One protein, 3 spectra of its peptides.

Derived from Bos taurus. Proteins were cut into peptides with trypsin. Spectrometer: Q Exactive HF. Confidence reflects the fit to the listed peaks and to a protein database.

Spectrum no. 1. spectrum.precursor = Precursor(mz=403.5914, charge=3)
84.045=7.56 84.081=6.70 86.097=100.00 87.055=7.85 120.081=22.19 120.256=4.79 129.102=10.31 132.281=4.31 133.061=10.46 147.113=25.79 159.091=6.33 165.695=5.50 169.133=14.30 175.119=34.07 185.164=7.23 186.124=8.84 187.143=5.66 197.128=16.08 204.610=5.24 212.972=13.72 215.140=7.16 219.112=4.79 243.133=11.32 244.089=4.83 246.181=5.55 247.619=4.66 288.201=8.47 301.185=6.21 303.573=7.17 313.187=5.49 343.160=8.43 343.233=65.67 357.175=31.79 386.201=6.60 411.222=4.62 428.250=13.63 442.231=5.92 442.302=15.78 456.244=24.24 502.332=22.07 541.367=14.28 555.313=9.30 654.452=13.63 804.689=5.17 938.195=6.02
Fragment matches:
* 147.113 = y1 +K
* 246.181 = y2 +V
* 343.233 = y3 +P
* 442.302 = y4 +V
* 541.367 = y5 +V
* 654.452 = y6 +L
* 243.133 = b2 +IE
* 357.175 = b3 +N
* 456.244 = b4 +V
* 555.313 = b5 +V
* 129.102 = y1-H2O
* 215.140 = a2
* 428.250 = a4
* 169.133 = internal-VP-CO
* 197.128 = internal-VP
* 313.187 = internal-NVV
* 343.160 = internal-ENV
* 442.231 = internal-ENVV
* 84.045 = immonium E-H2O
* 84.081 = immonium K-NH3
* 86.097 = immonium L/I
* 87.055 = immonium N
Peptide: IENVVLVVPVK
Match confidence: very high

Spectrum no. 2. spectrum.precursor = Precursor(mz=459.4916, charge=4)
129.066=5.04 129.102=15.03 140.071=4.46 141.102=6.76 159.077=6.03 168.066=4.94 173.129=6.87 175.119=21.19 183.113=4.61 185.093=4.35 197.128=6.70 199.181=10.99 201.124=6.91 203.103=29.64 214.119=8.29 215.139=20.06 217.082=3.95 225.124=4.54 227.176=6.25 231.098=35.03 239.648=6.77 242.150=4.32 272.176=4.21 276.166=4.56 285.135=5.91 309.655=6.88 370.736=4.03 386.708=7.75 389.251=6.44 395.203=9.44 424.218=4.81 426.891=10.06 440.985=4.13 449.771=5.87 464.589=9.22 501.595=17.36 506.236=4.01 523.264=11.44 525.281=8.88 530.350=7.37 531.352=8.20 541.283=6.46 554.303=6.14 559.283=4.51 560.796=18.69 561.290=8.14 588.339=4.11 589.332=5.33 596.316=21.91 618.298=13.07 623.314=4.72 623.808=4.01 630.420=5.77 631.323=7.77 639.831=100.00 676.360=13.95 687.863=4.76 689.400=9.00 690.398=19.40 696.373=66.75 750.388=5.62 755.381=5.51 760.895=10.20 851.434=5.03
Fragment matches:
* 175.119 = y1 +R
* 239.648 = y3++ +FR
* 525.281 = y8++
* 560.796 = y9++ +A
* 596.316 = y10++ +A
* 639.831 = y11++ +S
* 426.891 = y11+++
* 696.373 = y12++ +I
* 464.589 = y12+++
* 760.895 = y13++ +E
* 541.283 = y14+++ +T
* 214.119 = b3 +GGV
* 395.203 = y6-H2O++
* 631.323 = y11-NH3++
* 687.863 = y12-NH3++
* 159.077 = internal-SA
* 173.129 = internal-VT-CO
* 183.113 = internal-VT-H2O
* 201.124 = internal-VT
* 203.103 = internal-TE-CO
* 231.098 = internal-TE
Peptide: GGVTEISAANKAEEFRR
Match confidence: very high

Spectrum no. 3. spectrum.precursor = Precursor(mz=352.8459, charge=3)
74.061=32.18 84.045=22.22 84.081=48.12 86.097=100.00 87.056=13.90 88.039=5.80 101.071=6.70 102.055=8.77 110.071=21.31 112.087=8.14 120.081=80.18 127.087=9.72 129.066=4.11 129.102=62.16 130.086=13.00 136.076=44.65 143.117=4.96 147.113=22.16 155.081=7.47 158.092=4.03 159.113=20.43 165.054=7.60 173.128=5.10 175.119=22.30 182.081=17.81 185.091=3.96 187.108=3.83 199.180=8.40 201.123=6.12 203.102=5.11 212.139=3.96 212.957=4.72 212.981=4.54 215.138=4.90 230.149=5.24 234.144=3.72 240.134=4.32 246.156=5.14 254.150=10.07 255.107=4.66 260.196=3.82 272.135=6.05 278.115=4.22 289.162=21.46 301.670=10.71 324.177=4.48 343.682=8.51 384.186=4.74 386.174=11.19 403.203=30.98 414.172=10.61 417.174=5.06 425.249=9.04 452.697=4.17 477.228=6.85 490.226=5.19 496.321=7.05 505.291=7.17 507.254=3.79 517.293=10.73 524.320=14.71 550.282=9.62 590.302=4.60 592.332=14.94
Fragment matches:
* 175.119 = y1 +R
* 289.162 = y2 +N
* 403.203 = y3 +N
* 230.149 = b2 +TK
* 507.254 = b4 +YN
* 158.092 = y1-NH3
* 272.135 = y2-NH3
* 386.174 = y3-NH3
* 212.139 = b2-H2O
* 490.226 = b4-NH3
* 74.061 = a1
* 84.081 = immonium K-NH3
* 87.056 = immonium N
* 112.087 = immonium R-NH3
* 120.081 = immonium F
* 136.076 = immonium Y
Peptide: TKYNFNNR
Match confidence: very high

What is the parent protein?
Xaa-Pro aminopeptidase 1 (XPNPEP1, Q1JPJ2).

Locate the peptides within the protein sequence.
GGVTEISAANKAEEFRR (355-371), IENVVLVVPVK (536-546), TKYNFNNR (547-554).

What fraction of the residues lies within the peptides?
Coverage 6% (36/623 residues).